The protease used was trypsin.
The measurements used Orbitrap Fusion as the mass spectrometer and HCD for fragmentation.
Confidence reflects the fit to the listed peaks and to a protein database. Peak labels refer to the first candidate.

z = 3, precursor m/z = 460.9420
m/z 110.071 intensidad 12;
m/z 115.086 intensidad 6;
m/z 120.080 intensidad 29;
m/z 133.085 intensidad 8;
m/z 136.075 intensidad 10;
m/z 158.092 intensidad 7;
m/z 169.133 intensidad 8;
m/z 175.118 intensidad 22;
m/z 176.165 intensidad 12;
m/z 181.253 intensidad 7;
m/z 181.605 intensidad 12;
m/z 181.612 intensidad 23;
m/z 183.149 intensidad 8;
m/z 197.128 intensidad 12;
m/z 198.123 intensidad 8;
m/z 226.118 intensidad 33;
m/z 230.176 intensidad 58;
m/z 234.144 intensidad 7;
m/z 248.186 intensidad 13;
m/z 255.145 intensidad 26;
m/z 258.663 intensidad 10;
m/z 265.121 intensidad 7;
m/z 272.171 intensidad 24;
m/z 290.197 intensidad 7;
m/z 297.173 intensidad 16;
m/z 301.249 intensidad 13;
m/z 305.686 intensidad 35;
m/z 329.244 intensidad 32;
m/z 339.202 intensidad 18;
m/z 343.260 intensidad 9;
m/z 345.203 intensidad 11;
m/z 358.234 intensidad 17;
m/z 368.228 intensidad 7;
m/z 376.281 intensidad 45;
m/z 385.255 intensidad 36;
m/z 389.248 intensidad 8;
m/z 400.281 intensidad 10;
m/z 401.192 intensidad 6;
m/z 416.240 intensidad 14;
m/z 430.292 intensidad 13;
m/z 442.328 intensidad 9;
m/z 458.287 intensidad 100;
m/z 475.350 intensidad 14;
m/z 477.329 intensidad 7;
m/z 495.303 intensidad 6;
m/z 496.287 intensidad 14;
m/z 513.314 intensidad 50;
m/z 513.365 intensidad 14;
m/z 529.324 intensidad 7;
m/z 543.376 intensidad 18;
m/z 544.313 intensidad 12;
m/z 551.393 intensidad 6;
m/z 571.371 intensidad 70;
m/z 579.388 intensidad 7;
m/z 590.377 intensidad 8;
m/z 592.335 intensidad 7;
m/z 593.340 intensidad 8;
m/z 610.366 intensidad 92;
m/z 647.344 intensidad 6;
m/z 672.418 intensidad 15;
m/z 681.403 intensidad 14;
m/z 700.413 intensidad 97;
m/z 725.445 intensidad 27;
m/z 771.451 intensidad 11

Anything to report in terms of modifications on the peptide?
Yes. Mods: a TMT 6/10/11-plex tag on the N-terminus.

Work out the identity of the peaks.
175.118 -> y1 +R; 272.171 -> y2 +P; 385.255 -> y3 +L; 513.314 -> y4 +Q; 610.366 -> y5 +P; 305.686 -> y5++; 681.403 -> y6 +A; 571.371 -> b3 +(tmt)-VEL; 700.413 -> b4 +E; 771.451 -> b5 +A; 158.092 -> y1-NH3; 255.145 -> y2-NH3; 368.228 -> y3-NH3; 495.303 -> y4-H2O; 496.287 -> y4-NH3; 593.340 -> y5-NH3; 297.173 -> y5-NH3++; 543.376 -> a3; 198.123 -> PQ-CO internal; 226.118 -> PQ internal; 339.202 -> PQL internal

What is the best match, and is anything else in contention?
(tmt)-VELEAPQLPR
Conf.: 99%
Close rivals: n/a

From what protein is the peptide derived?
D-methionine-binding lipoprotein MetQ (metQ, Q8X8V9), residues 180 to 189.

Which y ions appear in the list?
y1, y2, y3, y4, y5 and y6.